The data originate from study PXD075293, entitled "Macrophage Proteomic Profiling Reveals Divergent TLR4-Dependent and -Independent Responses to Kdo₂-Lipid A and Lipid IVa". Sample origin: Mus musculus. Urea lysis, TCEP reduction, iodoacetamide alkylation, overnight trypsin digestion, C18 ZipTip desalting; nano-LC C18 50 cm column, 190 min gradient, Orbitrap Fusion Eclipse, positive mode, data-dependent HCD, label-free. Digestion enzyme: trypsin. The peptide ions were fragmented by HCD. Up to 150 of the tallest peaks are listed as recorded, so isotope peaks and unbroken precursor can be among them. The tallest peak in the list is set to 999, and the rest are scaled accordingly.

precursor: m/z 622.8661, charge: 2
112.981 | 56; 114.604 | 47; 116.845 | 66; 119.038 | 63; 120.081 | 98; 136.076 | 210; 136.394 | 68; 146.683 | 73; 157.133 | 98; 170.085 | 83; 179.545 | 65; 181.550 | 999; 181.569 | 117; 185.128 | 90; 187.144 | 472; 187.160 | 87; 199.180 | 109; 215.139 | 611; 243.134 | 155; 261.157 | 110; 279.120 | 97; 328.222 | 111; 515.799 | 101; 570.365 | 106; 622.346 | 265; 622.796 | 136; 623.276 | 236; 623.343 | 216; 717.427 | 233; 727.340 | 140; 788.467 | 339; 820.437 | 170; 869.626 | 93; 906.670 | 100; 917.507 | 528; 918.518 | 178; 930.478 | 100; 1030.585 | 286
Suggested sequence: TLIEAFPVLGGK (99%)
Modifications: none; Elemental formula: C59H97N13O16; Error: +0.0 ppm; Matched intensity: 44%; Source protein: Tripeptidyl-peptidase 2 (Tpp2, Q64514); Taxon: Mus musculus; Precursor neutral mass: 1243.718 Da; Order taken from the database: T1-L2, P7-L9, G10-K12
Assigned peaks: 261.157 y3, 570.365 y6, 717.427 y7, 788.467 y8, 917.507 y9, 1030.585 y10, 515.799 y10++, 215.139 b2, 328.222 b3, 187.144 a2, 243.134 int. IE, 120.081 imm. F